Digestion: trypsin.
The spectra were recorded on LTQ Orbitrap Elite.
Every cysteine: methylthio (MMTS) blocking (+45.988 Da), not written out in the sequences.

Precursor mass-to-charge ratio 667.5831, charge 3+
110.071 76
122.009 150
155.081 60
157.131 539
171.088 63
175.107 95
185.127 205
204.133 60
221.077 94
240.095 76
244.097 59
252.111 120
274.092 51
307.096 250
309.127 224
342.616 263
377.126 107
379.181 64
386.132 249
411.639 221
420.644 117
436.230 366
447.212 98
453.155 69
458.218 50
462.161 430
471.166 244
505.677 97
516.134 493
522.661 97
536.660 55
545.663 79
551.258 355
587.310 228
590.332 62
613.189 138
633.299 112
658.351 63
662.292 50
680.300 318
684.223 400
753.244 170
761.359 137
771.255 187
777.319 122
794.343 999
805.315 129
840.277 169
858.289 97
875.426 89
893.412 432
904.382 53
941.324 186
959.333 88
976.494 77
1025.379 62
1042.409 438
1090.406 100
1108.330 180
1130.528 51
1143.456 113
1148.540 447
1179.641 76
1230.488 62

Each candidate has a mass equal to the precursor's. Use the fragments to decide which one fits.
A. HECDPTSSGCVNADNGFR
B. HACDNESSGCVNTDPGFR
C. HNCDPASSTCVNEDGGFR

Selected: C, HNCDPASSTCVNEDGGFR.

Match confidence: high
What each peak is: 794.343 y7; 516.134 b4; 1042.409 y9; 893.412 y8; 684.223 b6; 436.230 y4; 551.258 y5; 680.300 y6; 342.616 b6 2+; 307.096 b5 2+; 386.132 b7 2+; 471.166 b9-H2O 2+; 771.255 b7; 941.324 b9-H2O; 1108.330 b10; 753.244 b7-H2O; 840.277 b16 2+; 613.189 b5; 777.319 y7-NH3; 252.111 b2; 420.644 b8-H2O 2+; 1143.456 y10; 377.126 b7-H2O 2+; 447.212 y8 2+; 858.289 b8; 959.333 b9; 545.663 b10-H2O 2+; 110.071 immonium H; 1025.379 y9-NH3; 1230.488 y11; 662.292 y6-H2O